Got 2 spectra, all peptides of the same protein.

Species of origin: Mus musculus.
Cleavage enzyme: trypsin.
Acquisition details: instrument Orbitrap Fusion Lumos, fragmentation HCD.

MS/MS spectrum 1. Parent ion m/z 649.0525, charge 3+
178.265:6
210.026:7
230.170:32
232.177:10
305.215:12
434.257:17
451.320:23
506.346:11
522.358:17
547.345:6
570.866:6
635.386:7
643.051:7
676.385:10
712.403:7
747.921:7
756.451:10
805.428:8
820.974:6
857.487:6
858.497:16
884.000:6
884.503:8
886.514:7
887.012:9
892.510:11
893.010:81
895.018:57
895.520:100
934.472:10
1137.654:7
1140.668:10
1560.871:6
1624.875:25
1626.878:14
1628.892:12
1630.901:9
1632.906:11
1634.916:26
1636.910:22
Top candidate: [+304.2071]-Q[+0.9840]LEEEGK[+304.2071]AK[+304.2071] (firm)
Explained peaks:
451.320: y1
522.358: y2
434.257: b1
305.215: intact tag
506.346: y4^2
934.472: b5
756.451: y8^2
676.385: b3
805.428: b4
747.921: b8^2
635.386: y6^2
712.403: b7^2
643.051: precursor-H2O^3
570.866: y5^2
547.345: b2

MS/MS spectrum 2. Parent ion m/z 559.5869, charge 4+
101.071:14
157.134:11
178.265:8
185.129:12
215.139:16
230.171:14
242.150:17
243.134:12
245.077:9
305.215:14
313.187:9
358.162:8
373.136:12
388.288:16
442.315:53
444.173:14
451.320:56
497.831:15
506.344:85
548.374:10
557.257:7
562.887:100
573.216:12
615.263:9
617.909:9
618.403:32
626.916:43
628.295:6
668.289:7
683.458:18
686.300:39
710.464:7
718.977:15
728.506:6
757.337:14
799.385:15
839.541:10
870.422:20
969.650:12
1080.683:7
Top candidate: IEDEQALALQLQK[+304.2071]K[+304.2071] (firm)
Explained peaks:
562.887: y4^2
506.344: y3^2
451.320: y1
442.315: y2^2
626.916: y5^2
686.300: b6
618.403: y5-NH3^2
870.422: b8
683.458: y6^2
242.150: internal LQ
215.139: a2
497.831: y3-NH3^2
718.977: y7^2
799.385: b7
444.173: internal DEQA
101.071: immonium Q
305.215: intact tag
373.136: internal DEQ
243.134: b2
185.129: internal AL
157.134: internal AL-CO
615.263: b5
313.187: internal QAL
245.077: internal ED
358.162: b3
710.464: y7-NH3^2
668.289: b6-H2O

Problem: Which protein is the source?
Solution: Myosin-6 (Myh6, Q02566).